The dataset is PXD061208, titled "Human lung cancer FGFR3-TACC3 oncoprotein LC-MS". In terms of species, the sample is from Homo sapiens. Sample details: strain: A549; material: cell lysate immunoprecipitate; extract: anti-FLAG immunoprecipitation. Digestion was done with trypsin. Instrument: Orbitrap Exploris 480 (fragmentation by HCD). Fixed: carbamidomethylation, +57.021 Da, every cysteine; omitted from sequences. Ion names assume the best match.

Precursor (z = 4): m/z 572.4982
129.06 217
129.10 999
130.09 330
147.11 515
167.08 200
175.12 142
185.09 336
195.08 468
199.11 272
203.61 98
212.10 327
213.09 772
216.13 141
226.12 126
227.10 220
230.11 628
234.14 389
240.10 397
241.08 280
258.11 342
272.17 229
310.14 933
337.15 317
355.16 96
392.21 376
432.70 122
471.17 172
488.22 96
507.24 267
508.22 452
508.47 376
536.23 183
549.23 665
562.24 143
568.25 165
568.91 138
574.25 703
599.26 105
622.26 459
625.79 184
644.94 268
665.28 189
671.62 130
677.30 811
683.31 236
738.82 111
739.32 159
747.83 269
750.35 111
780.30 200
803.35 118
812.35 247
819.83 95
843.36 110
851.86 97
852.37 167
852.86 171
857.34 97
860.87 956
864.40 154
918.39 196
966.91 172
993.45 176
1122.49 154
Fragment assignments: y1-18 = 129.10, y15^2 = 860.87, int. PPD = 310.14, y18^3 = 677.30, int. PD = 213.09, y15^3 = 574.25, b5-18 = 549.23, a2 = 230.11, y1 = 147.11, y6 = 622.26, y18^4 = 508.22, b2-18 = 240.10, y2 = 234.14, y18^4 isotope = 508.47, y4 = 392.21, b2 = 258.11, int. PD-28 = 185.09, y1-17 = 130.09, b3-18 = 337.15, b2-17 = 241.08, int. EP-28 = 199.11, y13^2 = 747.83, y17^3 = 644.94, y5 = 507.24, y14^2 = 812.35, y12^2 = 683.31, int. EP = 227.10, y16^2 = 918.39, int. PPDPEE = 665.28, y11^2 = 625.79, int. PPDPE = 536.23, y9 = 993.45, y17^2 = 966.91, prec-17^4 = 568.25, y13-17^2 = 739.32, y10 = 1122.49, y8 = 864.40, y2-18 = 216.13, y8^2 = 432.70, y14-18^2 = 803.35, y13-18^2 = 738.82, y7 = 750.35, y15-18^2 = 851.86, b3 = 355.16, y9-18^2 = 488.22
Top hit: QEPPDPEEDKEENKDDSASK 99%
Mods: none
Error: -5.9 ppm
Bonds covered: 17 of 19
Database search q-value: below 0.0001
Protein: Methyl-CpG-binding domain protein 1 (MBD1, Q9UIS9)
Species: Homo sapiens
Measured neutral mass: 2285.964 Da